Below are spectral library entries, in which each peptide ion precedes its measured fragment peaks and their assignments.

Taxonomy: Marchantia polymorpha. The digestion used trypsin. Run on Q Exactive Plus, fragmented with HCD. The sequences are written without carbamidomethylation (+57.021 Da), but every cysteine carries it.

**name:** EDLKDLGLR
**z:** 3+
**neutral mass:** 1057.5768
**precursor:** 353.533
Mass | norm. int. | ion
----- | ----- | -----
102.06 | 0.09 | a_1
113.07 | 0.03 | 
115.05 | 0.04 | 
116.07 | 0.04 | 
120.08 | 0.11 | 
129.07 | 0.05 | 
129.10 | 0.74 | 
130.06 | 0.37 | 
130.09 | 0.10 | 
143.12 | 0.14 | int LG-CO
144.61 | 0.03 | y_2^2
147.11 | 0.18 | 
158.09 | 0.10 | y_1-NH3
169.13 | 0.04 | 
170.06 | 0.05 | 
171.11 | 0.08 | int LG
173.12 | 0.05 | y_3^2
173.13 | 0.17 | 
175.12 | 0.45 | y_1
175.13 | 0.05 | 
181.06 | 0.09 | 
183.11 | 0.06 | 
185.17 | 0.04 | 
197.13 | 0.08 | 
199.07 | 0.06 | 
199.11 | 0.09 | 
201.12 | 0.21 | int DL-CO
226.12 | 0.04 | 
227.07 | 0.05 | b_2-H2O
229.12 | 0.05 | int DL
234.63 | 0.04 | b_4-H2O^2
240.10 | 0.04 | 
242.19 | 0.07 | int LK
244.13 | 0.05 | int KD
248.16 | 0.06 | 
258.14 | 0.04 | 
288.20 | 0.21 | y_2
294.18 | 0.04 | 
297.73 | 0.03 | 
310.18 | 0.05 | 
311.21 | 0.04 | 
328.20 | 0.04 | y_3-NH3
329.22 | 0.04 | 
340.15 | 0.03 | b_3-H2O
342.70 | 0.04 | y_6-NH3^2
345.22 | 1.00 | y_3
351.22 | 0.12 | y_6^2
357.21 | 0.09 | int DLK
383.65 | 0.04 | 
384.13 | 0.03 | 
407.76 | 0.04 | y_7^2
420.18 | 0.03 | 
420.32 | 0.03 | 
428.69 | 0.03 | 
447.70 | 0.03 | 
448.20 | 0.04 | 
458.31 | 0.15 | y_4
468.24 | 0.04 | b_4-H2O
473.35 | 0.04 | 
478.27 | 0.03 | 
565.26 | 0.11 | 
573.33 | 0.24 | y_5
583.27 | 0.60 | b_5-H2O
593.29 | 0.05 | 
Probability: 0.99

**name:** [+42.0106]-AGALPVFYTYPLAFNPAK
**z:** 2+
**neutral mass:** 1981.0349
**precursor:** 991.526
Mass | norm. int. | ion
----- | ----- | -----
114.05 | 0.02 | b_1
120.08 | 0.01 | immonium F
147.11 | 0.01 | y_1
169.13 | 0.15 | int PV-CO
171.08 | 0.22 | b_2
180.87 | 0.01 | 
180.99 | 0.01 | 
197.13 | 0.17 | int PV
211.14 | 0.02 | int LP
214.12 | 0.19 | a_3
242.11 | 1.00 | b_3
283.14 | 0.02 | int FY-CO
310.21 | 0.02 | int LPV
311.14 | 0.01 | int FY
315.20 | 0.08 | y_3
327.20 | 0.03 | a_4
344.20 | 0.17 | int PVF
355.20 | 0.27 | b_4
394.17 | 0.02 | 
429.24 | 0.08 | y_4
452.25 | 0.05 | b_5
479.26 | 0.05 | 
507.26 | 0.05 | int PVFY
526.27 | 0.01 | 
543.29 | 0.03 | int PLAFN
551.32 | 0.04 | b_6
576.31 | 0.05 | y_5
590.30 | 0.08 | 
608.31 | 0.04 | int PVFYT
647.35 | 0.04 | y_6
698.38 | 0.02 | b_7
706.36 | 0.01 | 
743.37 | 0.01 | 
753.36 | 0.05 | 
771.37 | 0.03 | int PVFYTY
805.43 | 0.01 | y_14-H2O^2
814.43 | 0.05 | y_14^2
840.46 | 0.02 | y_8-NH3
857.48 | 0.29 | y_8
870.97 | 0.01 | y_15^2
1020.55 | 0.13 | y_9
1052.55 | 0.01 | 
1121.59 | 0.14 | y_10
1199.62 | 0.01 | 
1284.66 | 0.14 | y_11
1313.65 | 0.01 | 
1431.73 | 0.15 | y_12
1530.79 | 0.02 | y_13
1627.85 | 0.27 | y_14
Probability: 0.99